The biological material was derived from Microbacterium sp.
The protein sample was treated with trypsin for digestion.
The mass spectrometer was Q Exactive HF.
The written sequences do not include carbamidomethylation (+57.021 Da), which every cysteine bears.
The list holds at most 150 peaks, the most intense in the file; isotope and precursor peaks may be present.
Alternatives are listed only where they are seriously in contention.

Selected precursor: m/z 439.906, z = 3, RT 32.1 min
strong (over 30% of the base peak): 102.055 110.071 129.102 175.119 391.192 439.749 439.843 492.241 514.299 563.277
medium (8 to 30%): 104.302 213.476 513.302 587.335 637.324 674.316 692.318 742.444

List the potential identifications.
AKLAEIEATSER
ID confidence: 98%

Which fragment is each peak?
immonium E at 102.06, y1 at 175.12, y3 at 391.19, y4 at 492.24, b5 at 513.30, y5 at 563.28, y6 at 692.32

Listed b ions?
b5.

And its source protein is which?
Septation protein SepH (sepH, A0ACD4BB07, Microbacterium maritypicum), residues 124 to 135 (other genes whose proteins hold it: 2).